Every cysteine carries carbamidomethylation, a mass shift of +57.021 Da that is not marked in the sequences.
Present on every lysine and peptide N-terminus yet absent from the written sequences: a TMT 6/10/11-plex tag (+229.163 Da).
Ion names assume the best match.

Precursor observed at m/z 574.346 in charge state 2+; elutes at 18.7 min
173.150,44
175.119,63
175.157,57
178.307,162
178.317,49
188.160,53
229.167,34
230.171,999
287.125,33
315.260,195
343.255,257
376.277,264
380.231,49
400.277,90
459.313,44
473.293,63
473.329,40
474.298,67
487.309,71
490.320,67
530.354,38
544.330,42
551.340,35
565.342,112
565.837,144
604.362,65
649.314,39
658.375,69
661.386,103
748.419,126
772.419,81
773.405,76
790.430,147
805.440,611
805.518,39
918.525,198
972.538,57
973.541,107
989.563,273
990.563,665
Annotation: whole tag = 230.171 | a(1) = 315.260 | b(1) = 343.255 | y(1) = 376.277 | b(2) = 400.277 | a(3) = 459.313 | y(2)-NH3 = 473.293 | b(3) = 487.309 | y(2) = 490.320 | b(4) = 544.330 | precursor-H2O 2+ = 565.342 | precursor-NH3 2+ = 565.837 | y(3) = 604.362 | b(5) = 658.375 | y(4) = 661.386 | y(5) = 748.419 | b(6) = 772.419 | y(6) = 805.440
Sequences that fit: {"IGSGNNK": "99%"}
Modified residues: only the fixed ones | Elemental formula: C43[13C]8H88N12[15N]2O15 | Share of listed intensity explained: 59% | Backbone bonds with an ion: 6 of 6 | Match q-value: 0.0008 | Termini: one end was not made by the enzyme | Order taken from the database: none

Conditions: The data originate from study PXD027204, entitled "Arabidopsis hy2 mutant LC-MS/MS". Source organism: Arabidopsis thaliana. Conditions of this sample: strain: Col-4; material: seedlings; genotype: wild type; medium: half-strength Murashige and Skoog, 1% sucrose, agar; fraction: 5. Protease for the digest: trypsin. The spectra come from Orbitrap Fusion Lumos, and fragmentation was by HCD.